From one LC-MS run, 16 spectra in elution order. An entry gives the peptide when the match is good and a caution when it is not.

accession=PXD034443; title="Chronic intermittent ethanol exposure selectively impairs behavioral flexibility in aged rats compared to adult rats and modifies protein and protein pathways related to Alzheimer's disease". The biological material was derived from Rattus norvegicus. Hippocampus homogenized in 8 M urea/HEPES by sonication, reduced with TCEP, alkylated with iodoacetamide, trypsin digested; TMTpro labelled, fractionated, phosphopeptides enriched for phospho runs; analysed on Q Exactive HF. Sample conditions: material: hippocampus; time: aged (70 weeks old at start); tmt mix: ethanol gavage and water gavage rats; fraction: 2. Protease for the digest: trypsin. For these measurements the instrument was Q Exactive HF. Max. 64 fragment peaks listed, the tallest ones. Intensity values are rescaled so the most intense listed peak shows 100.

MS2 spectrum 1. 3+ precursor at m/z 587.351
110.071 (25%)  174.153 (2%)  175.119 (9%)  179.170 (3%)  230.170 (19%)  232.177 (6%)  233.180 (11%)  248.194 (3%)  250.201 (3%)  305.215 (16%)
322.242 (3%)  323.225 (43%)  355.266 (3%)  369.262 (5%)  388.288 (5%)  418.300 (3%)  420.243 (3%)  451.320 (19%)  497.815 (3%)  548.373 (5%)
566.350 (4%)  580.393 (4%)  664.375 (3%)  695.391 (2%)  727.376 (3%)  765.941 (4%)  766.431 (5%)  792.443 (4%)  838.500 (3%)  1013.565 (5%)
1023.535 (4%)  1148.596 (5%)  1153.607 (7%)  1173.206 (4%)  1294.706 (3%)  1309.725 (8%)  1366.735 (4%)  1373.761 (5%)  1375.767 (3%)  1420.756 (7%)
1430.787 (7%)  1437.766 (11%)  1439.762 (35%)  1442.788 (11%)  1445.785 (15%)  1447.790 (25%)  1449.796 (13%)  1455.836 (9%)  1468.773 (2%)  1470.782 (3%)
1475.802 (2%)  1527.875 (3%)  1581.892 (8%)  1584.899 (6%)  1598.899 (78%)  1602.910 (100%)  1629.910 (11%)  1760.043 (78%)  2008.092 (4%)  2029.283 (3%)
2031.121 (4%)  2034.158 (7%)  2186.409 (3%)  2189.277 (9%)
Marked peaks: 451.320 y1; 566.350 y2; 695.391 y3; 766.431 y4; 1023.535 y6; 369.262 b1++; 497.815 b3++; 1309.725 b6; 1760.043 parent; 305.215 tag ion
Leading candidate: [+304.2071]-K[+304.2071]QEAEDK[+304.2071] (confidence 75%)

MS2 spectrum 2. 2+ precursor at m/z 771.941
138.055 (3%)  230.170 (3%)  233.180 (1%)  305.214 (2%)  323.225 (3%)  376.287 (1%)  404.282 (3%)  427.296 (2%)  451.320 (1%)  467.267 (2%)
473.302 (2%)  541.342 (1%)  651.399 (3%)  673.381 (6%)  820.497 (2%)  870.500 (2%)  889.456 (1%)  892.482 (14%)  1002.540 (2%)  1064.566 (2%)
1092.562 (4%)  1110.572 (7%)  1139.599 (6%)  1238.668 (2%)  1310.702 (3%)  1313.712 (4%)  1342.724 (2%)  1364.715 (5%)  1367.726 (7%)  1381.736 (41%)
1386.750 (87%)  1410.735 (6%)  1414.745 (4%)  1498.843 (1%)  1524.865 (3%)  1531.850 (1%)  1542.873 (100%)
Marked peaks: 451.320 y1; 651.399 y3; 889.456 y5; 1002.540 y6; 1139.599 y7; 404.282 b1; 541.342 b2; 892.482 b5; 1092.562 b7; 376.287 a1; 1064.566 a7; 1542.873 parent; 305.214 tag ion
Leading candidate: [+304.2071]-VHLTDAEK[+304.2071] plus a sodium ion in place of a proton (+21.982 Da), site not determined (confidence 40%)

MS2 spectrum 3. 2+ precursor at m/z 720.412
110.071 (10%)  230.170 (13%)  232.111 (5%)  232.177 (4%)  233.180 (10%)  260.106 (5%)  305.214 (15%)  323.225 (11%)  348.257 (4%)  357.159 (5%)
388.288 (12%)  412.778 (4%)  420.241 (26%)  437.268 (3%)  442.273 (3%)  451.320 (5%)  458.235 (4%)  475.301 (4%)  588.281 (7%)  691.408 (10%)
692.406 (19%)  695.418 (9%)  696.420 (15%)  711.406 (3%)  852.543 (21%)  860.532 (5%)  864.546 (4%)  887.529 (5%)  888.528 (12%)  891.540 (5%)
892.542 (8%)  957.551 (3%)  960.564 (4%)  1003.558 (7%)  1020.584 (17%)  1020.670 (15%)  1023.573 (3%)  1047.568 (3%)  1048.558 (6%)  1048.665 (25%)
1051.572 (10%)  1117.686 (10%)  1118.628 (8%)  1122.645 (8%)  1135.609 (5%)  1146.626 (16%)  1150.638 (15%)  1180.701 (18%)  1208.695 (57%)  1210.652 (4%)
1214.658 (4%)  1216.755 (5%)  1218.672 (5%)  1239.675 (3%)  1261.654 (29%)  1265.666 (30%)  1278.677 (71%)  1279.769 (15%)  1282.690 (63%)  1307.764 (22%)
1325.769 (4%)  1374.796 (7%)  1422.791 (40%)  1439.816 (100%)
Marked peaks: 588.281 y5; 1020.584 y6; 420.241 b1; 852.543 b2; 1048.665 b4; 1208.695 b5; 1307.764 b6; 1003.558 y6-NH3; 1020.670 a4; 1180.701 a5; 1279.769 a6; 711.406 parent-H2O++; 1439.816 parent; 357.159 int(PVC[+57.0215]); 305.214 tag ion
Leading candidate: [+304.2071]-DK[+304.2071]PVC[+57.0215]VN (confidence 95%)
PTMs: a TMTpro tag on the N-terminus, a TMTpro tag on K2 and carbamidomethylation on C5; Elemental formula: C50[13C]14H108N12[15N]4O18S; Explained intensity: 39%

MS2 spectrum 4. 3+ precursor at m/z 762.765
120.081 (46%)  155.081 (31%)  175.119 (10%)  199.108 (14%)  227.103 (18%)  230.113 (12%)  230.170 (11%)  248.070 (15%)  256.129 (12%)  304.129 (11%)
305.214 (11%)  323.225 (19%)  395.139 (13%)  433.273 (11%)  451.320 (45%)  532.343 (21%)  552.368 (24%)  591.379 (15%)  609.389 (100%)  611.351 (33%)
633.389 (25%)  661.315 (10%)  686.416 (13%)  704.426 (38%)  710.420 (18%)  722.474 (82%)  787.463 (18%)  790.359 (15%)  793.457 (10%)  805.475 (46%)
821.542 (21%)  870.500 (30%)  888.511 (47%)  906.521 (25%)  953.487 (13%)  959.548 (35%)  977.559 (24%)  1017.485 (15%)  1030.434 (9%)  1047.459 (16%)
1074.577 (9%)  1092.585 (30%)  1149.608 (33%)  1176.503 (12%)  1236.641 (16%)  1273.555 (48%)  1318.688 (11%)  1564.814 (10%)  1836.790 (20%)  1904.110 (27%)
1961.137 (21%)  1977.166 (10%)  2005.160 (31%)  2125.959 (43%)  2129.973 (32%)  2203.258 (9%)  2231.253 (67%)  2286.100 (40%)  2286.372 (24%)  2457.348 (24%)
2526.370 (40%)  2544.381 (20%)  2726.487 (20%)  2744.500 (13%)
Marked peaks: 451.320 y1; 552.368 y2; 609.389 y3; 722.474 y4; 821.542 y5; 433.273 b1; 532.343 b2; 633.389 b3; 704.426 b4; 805.475 b5; 906.521 b6; 977.559 b7; 1092.585 b8; 1149.608 b9; 1236.641 b10; 1564.814 b13; 591.379 y3-H2O; 686.416 b4-H2O; 787.463 b5-H2O; 888.511 b6-H2O; 959.548 b7-H2O; 1074.577 b8-H2O; 230.113 int(TQ); 305.214 tag ion
Leading candidate: [+304.2071]-QVTATTADGSTQVIGTK[+304.2071] (confidence 99%)
PTMs: a TMTpro tag on the N-terminus and a TMTpro tag on K17; Elemental formula: C85[13C]14H170N22[15N]4O34; Explained intensity: 45%

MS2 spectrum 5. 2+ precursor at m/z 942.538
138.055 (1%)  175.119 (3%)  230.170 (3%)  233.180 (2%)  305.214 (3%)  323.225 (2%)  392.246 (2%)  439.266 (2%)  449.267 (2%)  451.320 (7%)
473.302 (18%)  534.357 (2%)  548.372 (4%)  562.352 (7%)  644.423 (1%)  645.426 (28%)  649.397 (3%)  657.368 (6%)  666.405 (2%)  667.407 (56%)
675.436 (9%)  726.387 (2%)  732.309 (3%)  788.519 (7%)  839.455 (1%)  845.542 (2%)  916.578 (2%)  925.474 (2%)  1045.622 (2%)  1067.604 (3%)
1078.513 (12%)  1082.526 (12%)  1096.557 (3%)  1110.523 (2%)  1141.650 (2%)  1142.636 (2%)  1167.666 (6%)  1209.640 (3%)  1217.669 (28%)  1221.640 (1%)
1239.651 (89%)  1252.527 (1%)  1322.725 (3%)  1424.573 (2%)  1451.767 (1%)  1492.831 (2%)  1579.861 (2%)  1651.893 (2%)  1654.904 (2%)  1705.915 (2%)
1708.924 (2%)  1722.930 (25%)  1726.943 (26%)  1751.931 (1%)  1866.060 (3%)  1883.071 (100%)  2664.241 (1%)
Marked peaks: 451.320 y1; 548.372 y2; 645.426 y3; 839.455 y5; 1096.557 y8; 1209.640 y9; 1322.725 y10; 1492.831 y12; 392.246 b1; 449.267 b2; 562.352 b3; 675.436 b4; 788.519 b5; 845.542 b6; 916.578 b7; 1045.622 b8; 1239.651 b10; 1221.640 b10-H2O; 534.357 a3; 305.214 tag ion
Leading candidate: [+304.2071]-SGIIIGAEGDPPK[+304.2071], carrying a sodium ion in place of a proton (+21.982 Da) at an undetermined site (confidence 90%)

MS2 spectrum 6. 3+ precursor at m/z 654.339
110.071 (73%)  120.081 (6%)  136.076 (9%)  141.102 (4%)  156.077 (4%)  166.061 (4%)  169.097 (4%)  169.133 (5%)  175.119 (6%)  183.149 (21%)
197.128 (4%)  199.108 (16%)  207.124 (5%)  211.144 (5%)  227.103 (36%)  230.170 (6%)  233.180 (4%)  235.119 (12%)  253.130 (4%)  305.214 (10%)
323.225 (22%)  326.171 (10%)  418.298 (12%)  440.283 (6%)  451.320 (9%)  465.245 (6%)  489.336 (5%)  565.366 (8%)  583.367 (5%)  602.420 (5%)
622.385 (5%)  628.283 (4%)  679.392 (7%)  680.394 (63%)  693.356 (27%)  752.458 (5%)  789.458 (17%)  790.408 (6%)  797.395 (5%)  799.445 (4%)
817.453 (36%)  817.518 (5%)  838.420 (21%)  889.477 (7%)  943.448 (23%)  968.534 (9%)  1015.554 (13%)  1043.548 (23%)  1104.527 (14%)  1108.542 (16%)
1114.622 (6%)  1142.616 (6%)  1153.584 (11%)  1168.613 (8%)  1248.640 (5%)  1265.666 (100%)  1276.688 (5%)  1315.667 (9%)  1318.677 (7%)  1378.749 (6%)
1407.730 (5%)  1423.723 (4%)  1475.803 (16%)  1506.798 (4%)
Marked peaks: 156.077 y1; 253.130 y2; 628.283 y6; 838.420 y8; 465.245 b1; 693.356 b3; 790.408 b4; 889.477 b5; 235.119 y2-H2O; 326.171 int(LDP); 110.071 Imm-H; 120.081 Imm-F; 305.214 tag ion
Leading candidate: [+304.2071]-C[+57.0215]LDPVPHPINFGGPH (confidence 85%)
PTMs: a TMTpro tag on the N-terminus and carbamidomethylation on C1; Elemental formula: C83[13C]7H134N22[15N]2O23S; Explained intensity: 23%

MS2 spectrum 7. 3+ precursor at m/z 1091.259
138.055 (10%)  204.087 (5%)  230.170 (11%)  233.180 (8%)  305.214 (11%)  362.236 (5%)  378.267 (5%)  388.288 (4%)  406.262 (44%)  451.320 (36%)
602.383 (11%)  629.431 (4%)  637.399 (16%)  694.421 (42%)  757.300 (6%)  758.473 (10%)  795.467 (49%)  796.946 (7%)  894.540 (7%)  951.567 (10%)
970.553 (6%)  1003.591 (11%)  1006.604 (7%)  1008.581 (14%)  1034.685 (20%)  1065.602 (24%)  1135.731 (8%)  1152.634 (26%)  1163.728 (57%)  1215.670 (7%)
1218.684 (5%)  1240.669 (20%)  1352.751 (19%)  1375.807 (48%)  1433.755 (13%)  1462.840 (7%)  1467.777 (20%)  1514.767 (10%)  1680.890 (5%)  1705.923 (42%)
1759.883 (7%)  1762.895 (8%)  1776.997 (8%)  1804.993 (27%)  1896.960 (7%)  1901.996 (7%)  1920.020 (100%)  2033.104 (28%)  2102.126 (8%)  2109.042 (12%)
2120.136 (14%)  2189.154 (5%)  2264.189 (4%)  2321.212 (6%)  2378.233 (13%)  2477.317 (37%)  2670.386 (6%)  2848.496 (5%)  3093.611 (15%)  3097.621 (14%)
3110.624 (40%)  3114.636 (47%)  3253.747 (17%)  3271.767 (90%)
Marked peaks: 451.320 y1; 637.399 y2; 694.421 y3; 795.467 y4; 894.540 y5; 1008.581 y7; 1065.602 y8; 1152.634 y9; 1352.751 y11; 1467.777 y12; 1680.890 y14; 1896.960 y16; 2109.042 y18; 2670.386 y20; 1433.755 y22++; 406.262 b1; 602.383 b3; 1034.685 b4; 1163.728 b5; 1375.807 b7; 1462.840 b8; 1705.923 b10; 1804.993 b11; 1920.020 b12; 2033.104 b13; 2120.136 b14; 2264.189 b16; 2321.212 b17; 2378.233 b18; 2477.317 b19; 2848.496 y22-H2O; 1901.996 b12-H2O; 2102.126 b14-H2O; 2189.154 b15-H2O; 378.267 a1; 1135.731 a5; 1776.997 a11; 3271.767 parent; 629.431 int(PVK[+304.2071]); 758.473 int(PVK[+304.2071]E); 970.553 int(PVK[+304.2071]EPN[+0.9840]); 305.214 tag ion
Leading candidate: [+304.2071]-TPVK[+304.2071]EPN[+0.9840]SENVDISSGGGVTGWK[+304.2071] (confidence 98%)
PTMs: a TMTpro tag on the N-terminus, a TMTpro tag on K4, deamidation on N7 and a TMTpro tag on K23; Elemental formula: C125[13C]21H234N30[15N]6O47; Explained intensity: 77%

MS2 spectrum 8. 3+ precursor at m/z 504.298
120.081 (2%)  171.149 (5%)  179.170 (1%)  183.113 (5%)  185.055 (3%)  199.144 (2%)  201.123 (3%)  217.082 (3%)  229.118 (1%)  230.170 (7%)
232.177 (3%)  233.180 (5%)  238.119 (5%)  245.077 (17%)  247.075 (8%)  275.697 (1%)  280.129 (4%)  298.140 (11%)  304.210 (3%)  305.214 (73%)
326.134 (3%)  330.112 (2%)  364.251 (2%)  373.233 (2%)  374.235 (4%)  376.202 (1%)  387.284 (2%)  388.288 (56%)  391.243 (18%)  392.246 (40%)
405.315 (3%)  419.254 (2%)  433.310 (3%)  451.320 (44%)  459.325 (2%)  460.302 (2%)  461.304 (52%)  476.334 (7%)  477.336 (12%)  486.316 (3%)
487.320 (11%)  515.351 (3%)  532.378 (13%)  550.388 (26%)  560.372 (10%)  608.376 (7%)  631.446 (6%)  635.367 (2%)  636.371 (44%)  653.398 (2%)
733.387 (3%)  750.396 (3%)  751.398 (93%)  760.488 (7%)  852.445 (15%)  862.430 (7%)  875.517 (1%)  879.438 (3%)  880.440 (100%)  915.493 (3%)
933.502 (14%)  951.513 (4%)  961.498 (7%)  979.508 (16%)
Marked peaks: no ion series assigned
Leading candidate: none found

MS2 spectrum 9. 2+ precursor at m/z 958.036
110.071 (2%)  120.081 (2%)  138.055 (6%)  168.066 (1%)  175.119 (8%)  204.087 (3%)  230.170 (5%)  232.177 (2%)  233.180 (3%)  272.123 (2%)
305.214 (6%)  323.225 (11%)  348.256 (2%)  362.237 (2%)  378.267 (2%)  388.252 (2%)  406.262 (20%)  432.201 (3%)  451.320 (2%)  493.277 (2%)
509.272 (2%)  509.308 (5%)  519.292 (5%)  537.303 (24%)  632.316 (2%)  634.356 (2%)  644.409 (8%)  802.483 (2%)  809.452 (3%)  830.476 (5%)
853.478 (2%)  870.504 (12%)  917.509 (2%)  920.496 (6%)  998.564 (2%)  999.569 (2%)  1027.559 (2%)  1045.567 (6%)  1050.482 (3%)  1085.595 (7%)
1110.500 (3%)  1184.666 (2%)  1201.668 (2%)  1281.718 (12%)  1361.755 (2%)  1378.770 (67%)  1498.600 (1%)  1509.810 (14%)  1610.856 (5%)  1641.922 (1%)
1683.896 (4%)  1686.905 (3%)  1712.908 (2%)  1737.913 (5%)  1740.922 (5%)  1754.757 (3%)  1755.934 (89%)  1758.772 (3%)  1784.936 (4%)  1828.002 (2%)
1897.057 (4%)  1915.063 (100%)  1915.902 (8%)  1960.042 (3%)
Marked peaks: 175.119 y1; 644.409 y6; 870.504 y8; 998.564 y9; 1085.595 y10; 1184.666 y11; 1281.718 y12; 1378.770 y13; 1509.810 y14; 406.262 b1; 537.303 b2; 634.356 b3; 830.476 b5; 917.509 b6; 1045.567 b7; 853.478 y8-NH3; 1361.755 y13-NH3; 519.292 b2-H2O; 1027.559 b7-H2O; 1610.856 b13-NH3; 378.267 a1; 509.308 a2; 802.483 a5; 1915.063 parent; 509.272 int(PPVSQ); 305.214 tag ion; 999.569 y9 13C
Leading candidate: [+304.2071]-TMPPVSQPEGSIVLR (confidence 99%)
PTMs: a TMTpro tag on the N-terminus; Elemental formula: C78[13C]7H144N20[15N]2O25S; Explained intensity: 61%

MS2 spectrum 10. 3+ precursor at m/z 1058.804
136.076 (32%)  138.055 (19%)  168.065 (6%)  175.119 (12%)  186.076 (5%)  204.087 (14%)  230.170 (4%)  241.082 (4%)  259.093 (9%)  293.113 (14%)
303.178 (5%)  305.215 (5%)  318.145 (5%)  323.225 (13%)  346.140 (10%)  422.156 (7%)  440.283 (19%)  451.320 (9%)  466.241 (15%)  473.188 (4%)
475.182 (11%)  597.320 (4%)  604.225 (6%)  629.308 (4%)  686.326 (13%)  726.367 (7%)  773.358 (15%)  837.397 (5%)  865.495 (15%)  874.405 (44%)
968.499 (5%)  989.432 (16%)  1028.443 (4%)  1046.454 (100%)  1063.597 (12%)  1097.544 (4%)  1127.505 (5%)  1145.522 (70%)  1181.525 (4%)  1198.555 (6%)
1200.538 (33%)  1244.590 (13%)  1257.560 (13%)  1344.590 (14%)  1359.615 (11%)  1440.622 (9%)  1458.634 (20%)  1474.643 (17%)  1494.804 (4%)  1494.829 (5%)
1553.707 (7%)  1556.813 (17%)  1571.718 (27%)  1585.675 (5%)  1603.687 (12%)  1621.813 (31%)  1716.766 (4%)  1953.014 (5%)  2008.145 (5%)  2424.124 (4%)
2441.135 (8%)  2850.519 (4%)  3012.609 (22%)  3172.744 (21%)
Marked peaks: 175.119 y1; 303.178 y2; 466.241 y3; 629.308 y4; 686.326 y5; 773.358 y6; 874.405 y7; 989.432 y8; 1046.454 y9; 1145.522 y10; 1244.590 y11; 1359.615 y12; 1474.643 y13; 1603.687 y14; 1716.766 y15; 1200.538 b7; 1257.560 b8; 1344.590 b9; 1458.634 b10; 1571.718 b11; 1028.443 y9-H2O; 1127.505 y10-H2O; 1585.675 y14-H2O; 1440.622 b10-H2O; 1553.707 b11-H2O; 241.082 int(EE-H2O); 259.093 int(EE); 293.113 int(YE); 422.156 int(YEE); 473.188 int(LEDD); 136.076 Imm-Y; 305.215 tag ion
Leading candidate: [+304.2071]-Q[-17.0265]AYEEEYGSNLEDDVVGDTSGYYQR (confidence 65%)

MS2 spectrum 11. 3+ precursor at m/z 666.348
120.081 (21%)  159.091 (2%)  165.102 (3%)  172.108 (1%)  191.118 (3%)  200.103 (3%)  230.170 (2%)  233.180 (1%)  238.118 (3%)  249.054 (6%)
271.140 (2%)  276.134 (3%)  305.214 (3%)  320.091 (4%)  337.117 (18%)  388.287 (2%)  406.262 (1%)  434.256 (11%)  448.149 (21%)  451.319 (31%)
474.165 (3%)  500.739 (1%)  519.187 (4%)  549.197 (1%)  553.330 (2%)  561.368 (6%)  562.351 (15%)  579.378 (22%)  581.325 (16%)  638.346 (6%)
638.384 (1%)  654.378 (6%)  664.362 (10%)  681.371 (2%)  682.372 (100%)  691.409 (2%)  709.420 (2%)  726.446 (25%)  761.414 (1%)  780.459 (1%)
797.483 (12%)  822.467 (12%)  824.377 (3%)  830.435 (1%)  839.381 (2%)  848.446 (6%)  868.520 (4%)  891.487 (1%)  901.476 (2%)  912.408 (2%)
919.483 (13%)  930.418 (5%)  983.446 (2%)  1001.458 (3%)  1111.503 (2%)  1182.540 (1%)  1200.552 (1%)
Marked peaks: 451.319 y1; 579.378 y2; 726.446 y3; 797.483 y4; 868.520 y5; 434.256 b1; 581.325 b2; 682.372 b3; 930.418 b5; 1001.458 b6; 1200.552 b8; 561.368 y2-H2O; 562.351 y2-NH3; 709.420 y3-NH3; 780.459 y4-NH3; 664.362 b3-H2O; 761.414 b4-H2O; 912.408 b5-H2O; 983.446 b6-H2O; 1111.503 b7-H2O; 1182.540 b8-H2O; 406.262 a1; 553.330 a2; 654.378 a3; 172.108 int(AQ-CO); 200.103 int(AQ); 249.054 int(PC[+47.9847]); 271.140 int(AQA); 276.134 int(FQ); 320.091 int(PC[+47.9847]A); 448.149 int(PC[+47.9847]AQ); 519.187 int(PC[+47.9847]AQA); 120.081 Imm-F; 305.214 tag ion
Leading candidate: [+304.2071]-EFTPC[+47.9847]AQAAFQK[+304.2071] (confidence 90%)
PTMs: a TMTpro tag on the N-terminus, trioxidation on C5 and a TMTpro tag on K12; Elemental formula: C76[13C]14H139N17[15N]4O27S; Explained intensity: 79%

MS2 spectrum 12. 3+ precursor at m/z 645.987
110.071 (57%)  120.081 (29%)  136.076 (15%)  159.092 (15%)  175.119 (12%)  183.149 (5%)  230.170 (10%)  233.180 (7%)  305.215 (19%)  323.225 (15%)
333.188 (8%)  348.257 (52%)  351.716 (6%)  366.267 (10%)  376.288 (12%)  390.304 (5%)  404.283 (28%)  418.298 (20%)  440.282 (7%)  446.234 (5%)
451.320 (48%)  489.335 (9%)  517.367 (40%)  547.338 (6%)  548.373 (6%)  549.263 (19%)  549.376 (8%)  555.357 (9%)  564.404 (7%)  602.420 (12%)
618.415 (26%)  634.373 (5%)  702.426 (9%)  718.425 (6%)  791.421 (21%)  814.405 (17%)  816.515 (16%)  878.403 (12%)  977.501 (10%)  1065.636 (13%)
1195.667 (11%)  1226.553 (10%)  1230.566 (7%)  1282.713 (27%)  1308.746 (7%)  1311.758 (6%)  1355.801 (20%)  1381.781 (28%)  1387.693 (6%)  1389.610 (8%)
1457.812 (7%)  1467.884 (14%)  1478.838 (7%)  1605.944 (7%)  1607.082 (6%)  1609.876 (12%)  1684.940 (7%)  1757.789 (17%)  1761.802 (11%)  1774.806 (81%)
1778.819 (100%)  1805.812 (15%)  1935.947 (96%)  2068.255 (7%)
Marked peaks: 175.119 y1; 333.188 y3; 549.263 y5; 1389.610 y12; 418.298 b1; 547.338 b2; 634.373 b3; 1387.693 b9; 390.304 a1; 1935.947 parent; 305.215 tag ion
Leading candidate: [+304.2071]-IESIQLMMDSETGR, carrying a sodium ion in place of a proton (+21.982 Da) at an undetermined site (confidence 40%)

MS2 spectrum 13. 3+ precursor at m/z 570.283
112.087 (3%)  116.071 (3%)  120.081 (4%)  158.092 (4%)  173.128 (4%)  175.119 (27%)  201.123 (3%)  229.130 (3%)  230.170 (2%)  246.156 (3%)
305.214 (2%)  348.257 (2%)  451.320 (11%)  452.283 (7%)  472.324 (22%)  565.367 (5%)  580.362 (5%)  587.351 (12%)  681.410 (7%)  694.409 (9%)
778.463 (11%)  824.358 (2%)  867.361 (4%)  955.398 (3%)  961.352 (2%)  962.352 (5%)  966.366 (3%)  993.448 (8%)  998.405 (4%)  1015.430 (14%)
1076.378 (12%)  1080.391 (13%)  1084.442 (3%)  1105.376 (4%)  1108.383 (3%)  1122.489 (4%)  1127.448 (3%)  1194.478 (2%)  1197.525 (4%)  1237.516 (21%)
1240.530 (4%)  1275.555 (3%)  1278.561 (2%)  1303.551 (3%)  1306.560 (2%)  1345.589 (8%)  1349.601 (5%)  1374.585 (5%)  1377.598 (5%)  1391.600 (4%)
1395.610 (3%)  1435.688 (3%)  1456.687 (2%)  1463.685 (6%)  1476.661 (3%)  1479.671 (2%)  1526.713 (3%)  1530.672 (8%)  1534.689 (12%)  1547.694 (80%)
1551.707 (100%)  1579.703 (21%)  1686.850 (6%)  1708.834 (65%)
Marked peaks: 175.119 y1; 246.156 y2; 472.324 y4; 587.351 y5; 993.448 y8; 452.283 b1; 565.367 b2; 1122.489 b6; 1237.516 b7; 1463.685 b9; 158.092 y1-NH3; 229.130 y2-NH3; 1127.448 y9-NH3; 1240.530 y10-NH3; 1435.688 a9; 1708.834 parent; 112.087 Imm-R-NH3; 120.081 Imm-F; 305.214 tag ion
Leading candidate: [+304.2071]-FLEMC[+57.0215]DDLLAR plus a sodium ion in place of a proton (+21.982 Da), site not determined (confidence 90%)

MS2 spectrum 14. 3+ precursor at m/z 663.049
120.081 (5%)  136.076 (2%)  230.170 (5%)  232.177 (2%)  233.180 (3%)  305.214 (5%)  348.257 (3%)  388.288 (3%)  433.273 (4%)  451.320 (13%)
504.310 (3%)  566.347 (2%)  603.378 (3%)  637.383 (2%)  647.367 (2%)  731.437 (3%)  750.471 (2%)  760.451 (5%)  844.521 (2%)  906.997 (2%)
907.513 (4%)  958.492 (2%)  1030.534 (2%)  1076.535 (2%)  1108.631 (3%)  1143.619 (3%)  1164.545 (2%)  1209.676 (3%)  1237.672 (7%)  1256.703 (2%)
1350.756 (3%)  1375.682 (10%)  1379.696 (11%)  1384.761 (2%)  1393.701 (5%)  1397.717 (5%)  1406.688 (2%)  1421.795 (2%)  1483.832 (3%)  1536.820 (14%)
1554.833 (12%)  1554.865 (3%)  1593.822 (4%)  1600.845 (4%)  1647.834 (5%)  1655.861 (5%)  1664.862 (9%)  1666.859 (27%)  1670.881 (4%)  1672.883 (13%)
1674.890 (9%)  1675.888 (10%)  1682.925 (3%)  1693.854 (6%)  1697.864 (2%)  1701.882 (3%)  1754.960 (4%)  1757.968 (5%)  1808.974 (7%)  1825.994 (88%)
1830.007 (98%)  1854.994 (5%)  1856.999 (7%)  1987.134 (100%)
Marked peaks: 451.320 y1; 566.347 y2; 637.383 y3; 750.471 y4; 1030.534 y6; 1143.619 y7; 1256.703 y8; 1384.761 y9; 1483.832 y10; 1554.865 y11; 433.273 b1; 504.310 b2; 603.378 b3; 731.437 b4; 844.521 b5; 1237.672 b8; 1350.756 b9; 1421.795 b10; 1536.820 b11; 1209.676 a8; 1987.134 parent; 305.214 tag ion
Leading candidate: [+304.2071]-QAVQILEELADK[+304.2071] plus a sodium ion in place of a proton (+21.982 Da), site not determined (confidence 40%)

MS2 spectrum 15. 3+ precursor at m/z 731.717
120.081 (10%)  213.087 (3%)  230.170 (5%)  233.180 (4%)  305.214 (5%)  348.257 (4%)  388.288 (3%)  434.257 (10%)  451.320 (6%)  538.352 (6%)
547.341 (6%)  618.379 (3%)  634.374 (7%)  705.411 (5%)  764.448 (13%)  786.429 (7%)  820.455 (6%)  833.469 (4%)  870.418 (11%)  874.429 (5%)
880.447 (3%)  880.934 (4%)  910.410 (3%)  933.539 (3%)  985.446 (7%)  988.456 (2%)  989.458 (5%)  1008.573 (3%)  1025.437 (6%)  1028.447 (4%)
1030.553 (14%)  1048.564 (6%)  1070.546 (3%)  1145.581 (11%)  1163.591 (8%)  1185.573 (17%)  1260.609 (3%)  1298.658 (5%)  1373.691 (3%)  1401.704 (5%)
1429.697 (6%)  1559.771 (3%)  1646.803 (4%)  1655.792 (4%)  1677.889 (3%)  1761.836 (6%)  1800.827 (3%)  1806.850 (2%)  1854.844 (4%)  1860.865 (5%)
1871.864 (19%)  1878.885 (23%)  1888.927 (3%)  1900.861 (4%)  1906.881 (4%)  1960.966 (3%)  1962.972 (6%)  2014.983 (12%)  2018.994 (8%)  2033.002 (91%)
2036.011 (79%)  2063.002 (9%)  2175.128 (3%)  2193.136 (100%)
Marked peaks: 451.320 y1; 538.352 y2; 764.448 y4; 1008.573 y6; 1145.581 y7; 1260.609 y8; 1373.691 y9; 1559.771 y10; 1646.803 y11; 880.447 y12++; 434.257 b1; 547.341 b2; 634.374 b3; 820.455 b4; 933.539 b5; 1048.564 b6; 1185.573 b7; 1298.658 b8; 1429.697 b9; 1655.792 b11; 1030.553 b6-H2O; 1401.704 a9; 2193.136 parent; 305.214 tag ion
Leading candidate: [+304.2071]-ELSWLDDLMPESK[+304.2071] + a sodium ion in place of a proton (+21.982 Da) (site open) (confidence 90%)

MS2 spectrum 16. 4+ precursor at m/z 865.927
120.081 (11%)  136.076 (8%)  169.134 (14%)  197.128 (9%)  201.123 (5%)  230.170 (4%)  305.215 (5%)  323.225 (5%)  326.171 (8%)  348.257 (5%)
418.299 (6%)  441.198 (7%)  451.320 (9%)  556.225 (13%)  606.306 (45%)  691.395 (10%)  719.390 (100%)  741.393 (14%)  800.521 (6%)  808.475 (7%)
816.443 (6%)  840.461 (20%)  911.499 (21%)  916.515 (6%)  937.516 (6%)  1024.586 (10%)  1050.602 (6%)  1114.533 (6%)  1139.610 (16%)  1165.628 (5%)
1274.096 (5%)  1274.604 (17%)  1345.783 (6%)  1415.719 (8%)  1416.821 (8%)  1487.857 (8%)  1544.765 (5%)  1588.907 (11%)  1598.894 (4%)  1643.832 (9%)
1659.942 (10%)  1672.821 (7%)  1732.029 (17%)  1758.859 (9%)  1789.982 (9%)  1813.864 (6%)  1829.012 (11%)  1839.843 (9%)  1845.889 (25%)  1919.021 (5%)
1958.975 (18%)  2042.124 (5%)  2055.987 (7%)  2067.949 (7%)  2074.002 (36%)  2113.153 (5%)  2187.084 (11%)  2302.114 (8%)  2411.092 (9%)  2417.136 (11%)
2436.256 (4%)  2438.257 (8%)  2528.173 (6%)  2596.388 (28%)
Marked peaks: 808.475 y4; 937.516 y5; 1050.602 y6; 1165.628 y7; 1415.719 y9; 1544.765 y10; 1643.832 y11; 1758.859 y12; 1845.889 y13; 1958.975 y14; 2074.002 y15; 2187.084 y16; 2302.114 y17; 2417.136 y18; 606.306 b3; 719.390 b4; 816.443 b5; 1274.604 b9; 2411.092 b19; 2055.987 y15-H2O; 2528.173 y19-H2O; 691.395 a4; 169.134 int(PV-CO); 197.128 int(PV); 201.123 int(LS); 326.171 int(PVE); 441.198 int(PVED); 556.225 int(PVEDD); 305.215 tag ion
Leading candidate: [+304.2071]-DGELPVEDDIDLSDVELDDLEK[+304.2071]DEL + a sodium ion in place of a proton (+21.982 Da) (site open) (confidence 90%)